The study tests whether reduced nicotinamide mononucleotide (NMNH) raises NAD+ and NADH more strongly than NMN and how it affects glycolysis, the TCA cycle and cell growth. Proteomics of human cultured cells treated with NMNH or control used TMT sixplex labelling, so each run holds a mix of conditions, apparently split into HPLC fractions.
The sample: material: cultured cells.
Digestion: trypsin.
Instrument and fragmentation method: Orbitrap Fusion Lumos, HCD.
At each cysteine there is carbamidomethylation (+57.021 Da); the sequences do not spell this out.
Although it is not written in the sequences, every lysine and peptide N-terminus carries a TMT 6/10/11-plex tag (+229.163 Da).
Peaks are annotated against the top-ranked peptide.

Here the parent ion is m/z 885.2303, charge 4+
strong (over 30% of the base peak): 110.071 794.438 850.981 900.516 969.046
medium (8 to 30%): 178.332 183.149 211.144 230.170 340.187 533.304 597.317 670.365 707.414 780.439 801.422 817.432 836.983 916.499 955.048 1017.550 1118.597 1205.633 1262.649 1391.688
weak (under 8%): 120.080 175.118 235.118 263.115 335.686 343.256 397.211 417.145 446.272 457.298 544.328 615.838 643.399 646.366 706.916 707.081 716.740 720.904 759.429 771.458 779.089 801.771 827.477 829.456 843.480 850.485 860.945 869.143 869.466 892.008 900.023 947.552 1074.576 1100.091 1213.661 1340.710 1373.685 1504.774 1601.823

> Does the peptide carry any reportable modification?
None to report.

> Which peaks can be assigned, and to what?
110.071 [immonium H], 120.080 [immonium F], 175.118 [y(1)], 183.149 [PL-CO internal], 211.144 [PL internal], 230.170 [intact tag], 235.118 [HP internal], 335.686 [y(6)²⁺], 340.187 [PIE internal], 343.256 [b(1)], 397.211 [PIEG internal], 446.272 [y(4)], 457.298 [b(2)], 533.304 [y(5)], 544.328 [b(3)], 615.838 [b(9)²⁺], 643.399 [b(4)], 646.366 [b(15)³⁺], 670.365 [y(6)], 720.904 [b(11)²⁺], 759.429 [b(18)³⁺], 771.458 [b(5)], 794.438 [b(12)²⁺], 801.422 [y(15)²⁺], 817.432 [y(7)], 850.981 [b(13)²⁺], 860.945 [y(16)-H2O²⁺], 892.008 [b(14)-NH3²⁺], 900.516 [b(14)²⁺], 916.499 [y(8)], 969.046 [b(15)²⁺], 1017.550 [y(9)], 1118.597 [y(10)], 1205.633 [y(11)], 1262.649 [y(12)], 1340.710 [y(24)²⁺], 1373.685 [y(13)-H2O], 1391.688 [y(13)], 1504.774 [y(14)], 1601.823 [y(15)]

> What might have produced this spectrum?
  LNSVQSSERPLFLVHPIEGSTTVFHSLASR: 99%